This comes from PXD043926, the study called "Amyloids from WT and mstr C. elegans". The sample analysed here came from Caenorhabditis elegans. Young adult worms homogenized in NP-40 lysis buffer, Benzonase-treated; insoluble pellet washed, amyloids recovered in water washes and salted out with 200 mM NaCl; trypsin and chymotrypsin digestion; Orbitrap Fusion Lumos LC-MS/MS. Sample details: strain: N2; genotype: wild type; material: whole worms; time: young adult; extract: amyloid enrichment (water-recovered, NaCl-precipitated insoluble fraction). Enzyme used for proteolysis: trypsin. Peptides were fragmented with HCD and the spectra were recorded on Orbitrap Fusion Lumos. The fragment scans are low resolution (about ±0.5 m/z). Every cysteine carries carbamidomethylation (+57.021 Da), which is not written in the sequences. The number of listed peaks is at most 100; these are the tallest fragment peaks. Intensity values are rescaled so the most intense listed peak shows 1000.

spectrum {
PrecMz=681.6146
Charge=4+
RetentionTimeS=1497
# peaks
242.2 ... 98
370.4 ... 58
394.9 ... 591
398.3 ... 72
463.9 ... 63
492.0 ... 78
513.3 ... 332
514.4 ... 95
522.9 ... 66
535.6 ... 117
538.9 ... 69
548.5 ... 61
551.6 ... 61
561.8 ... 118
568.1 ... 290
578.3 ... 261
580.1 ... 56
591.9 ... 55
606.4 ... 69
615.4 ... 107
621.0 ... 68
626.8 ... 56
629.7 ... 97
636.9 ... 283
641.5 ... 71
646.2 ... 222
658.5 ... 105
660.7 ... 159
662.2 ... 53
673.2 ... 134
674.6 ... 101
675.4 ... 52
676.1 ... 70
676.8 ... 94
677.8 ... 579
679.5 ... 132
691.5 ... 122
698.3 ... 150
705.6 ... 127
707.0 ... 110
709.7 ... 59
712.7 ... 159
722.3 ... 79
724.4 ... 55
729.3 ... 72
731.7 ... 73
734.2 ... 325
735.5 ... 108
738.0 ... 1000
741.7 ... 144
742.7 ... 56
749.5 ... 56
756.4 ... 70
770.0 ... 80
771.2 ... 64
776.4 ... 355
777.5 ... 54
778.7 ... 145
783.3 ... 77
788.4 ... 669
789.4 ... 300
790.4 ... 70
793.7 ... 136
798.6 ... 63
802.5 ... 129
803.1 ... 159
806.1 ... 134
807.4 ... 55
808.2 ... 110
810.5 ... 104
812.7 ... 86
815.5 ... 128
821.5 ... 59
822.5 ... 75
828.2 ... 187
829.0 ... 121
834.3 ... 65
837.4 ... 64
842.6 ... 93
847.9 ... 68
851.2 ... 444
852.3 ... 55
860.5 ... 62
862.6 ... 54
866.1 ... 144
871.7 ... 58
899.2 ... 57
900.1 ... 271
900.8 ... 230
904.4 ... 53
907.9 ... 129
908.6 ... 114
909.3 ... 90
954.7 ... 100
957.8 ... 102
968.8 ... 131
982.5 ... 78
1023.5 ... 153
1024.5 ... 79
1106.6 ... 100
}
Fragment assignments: y6 (578.3); y7 +I (691.5); y8 +P (788.4); y8 2+ (394.9); y10 +GH (982.5); y16 2+ (734.2); y17 2+ +H (802.5); y17 3+ (535.6); y18 2+ +P (851.2); y19 2+ +N (907.9); y20 2+ +V (957.8); y23 3+ +PSL (738.0); y24 3+ +D (776.4); y27 3+ +LGV (866.1); b2 +KL (242.2); b4 +GV (398.3); b5 +D (513.3); b8 +PSL (810.5); b10 +VN (1023.5); b12 2+ +PH (629.7); b18 2+ (871.7); b19 2+ +G (900.1); b20 2+ +H (968.8); b7-H2O (679.5); b17-H2O 2+ (806.1); y14 2+ or y21 3+ (676.8); y15 2+ or y22 3+ (705.6); b5 M+1 (514.4); y8 M+1 (789.4); b10 M+1 (1024.5)
Assignment: KLGVDPSLVNPHGGAVSIGHPIGMSGAR
Match confidence: high
Elemental formula: C118H195N37O35S
Calculated monoisotopic mass: 2722.4337 Da
Error: -1.6 ppm
Intensity explained: 48%
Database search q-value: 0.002
Protein: Acetyl-CoA acetyltransferase homolog, mitochondrial (kat-1, Q22100)
Protein's organism: Caenorhabditis elegans
Observed mass: 2722.429 Da
Stretches of unproven order: G3-V4, P6-L8, G13-I18, G23-R28